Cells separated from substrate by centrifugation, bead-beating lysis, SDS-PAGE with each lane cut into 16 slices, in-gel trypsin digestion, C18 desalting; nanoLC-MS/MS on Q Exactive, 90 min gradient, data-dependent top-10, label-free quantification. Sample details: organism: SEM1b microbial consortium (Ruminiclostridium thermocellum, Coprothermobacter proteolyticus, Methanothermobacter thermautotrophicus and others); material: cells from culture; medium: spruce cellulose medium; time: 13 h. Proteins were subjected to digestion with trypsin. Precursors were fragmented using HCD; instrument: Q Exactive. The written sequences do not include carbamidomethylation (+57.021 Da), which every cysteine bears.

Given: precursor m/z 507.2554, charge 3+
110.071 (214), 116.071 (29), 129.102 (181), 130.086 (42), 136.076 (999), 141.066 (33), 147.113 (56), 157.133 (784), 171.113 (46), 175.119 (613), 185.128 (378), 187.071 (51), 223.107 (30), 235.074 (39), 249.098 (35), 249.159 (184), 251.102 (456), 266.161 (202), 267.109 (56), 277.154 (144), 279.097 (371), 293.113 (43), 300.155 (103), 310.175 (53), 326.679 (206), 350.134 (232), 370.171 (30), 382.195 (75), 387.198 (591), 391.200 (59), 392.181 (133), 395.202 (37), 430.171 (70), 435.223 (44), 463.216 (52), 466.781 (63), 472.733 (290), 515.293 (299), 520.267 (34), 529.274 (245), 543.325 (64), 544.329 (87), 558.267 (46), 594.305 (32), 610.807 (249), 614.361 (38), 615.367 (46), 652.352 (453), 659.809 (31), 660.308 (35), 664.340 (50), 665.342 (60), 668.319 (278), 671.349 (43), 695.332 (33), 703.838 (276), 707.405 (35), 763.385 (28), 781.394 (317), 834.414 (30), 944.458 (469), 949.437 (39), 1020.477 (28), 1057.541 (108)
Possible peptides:
* LADYLYEHKPDR 99%
Modifications: none; Monoisotopic mass: 1518.7467 Da; Mass error: -1.5 ppm; Intensity explained: 89%; Bonds covered: 10 of 11; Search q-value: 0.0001; Source protein: Probable butyrate kinase (buk, B5Y8N2); Position in protein: 225-236; Species: Coprothermobacter proteolyticus; Precursor neutral mass: 1518.744 Da; Order not fixed by the main ion series: P10-D11
Fragment annotation:
110.071 214 imm H
116.071 29 ?
129.102 181 ?
130.086 42 ?
136.076 999 imm Y
141.066 33 ?
147.113 56 ?
157.133 784 a2
171.113 46 ?
175.119 613 y1
185.128 378 b2
187.071 51 internal AD
223.107 30 ?
235.074 39 ?
249.098 35 internal EH-H2O
249.159 184 internal YL-CO
251.102 456 internal DY-CO
266.161 202 internal HK
267.109 56 internal EH
277.154 144 internal YL
279.097 371 internal DY
293.113 43 internal YE
300.155 103 b3
310.175 53 ?
326.679 206 y5²⁺
350.134 232 internal ADY
370.171 30 y3-NH3
382.195 75 y6-H2O²⁺
387.198 591 y3
391.200 59 y6²⁺
392.181 133 internal DYL
395.202 37 internal EHK
430.171 70 internal YEH
435.223 44 a4
463.216 52 b4
466.781 63 ?
472.733 290 y7²⁺
515.293 299 y4
520.267 34 y8-H2O²⁺
529.274 245 y8²⁺
543.325 64 ?
544.329 87 ?
558.267 46 internal YEHK
594.305 32 ?
610.807 249 y9²⁺
614.361 38 ?
615.367 46 ?
652.352 453 y5
659.809 31 y10-NH3²⁺
660.308 35 y10-NH3²⁺ 13C
664.340 50 ?
665.342 60 ?
668.319 278 y10²⁺
671.349 43 ?
695.332 33 ?
703.838 276 y11²⁺
707.405 35 ?
763.385 28 y6-H2O
781.394 317 y6
834.414 30 ?
944.458 469 y7
949.437 39 ?
1020.477 28 ?
1057.541 108 y8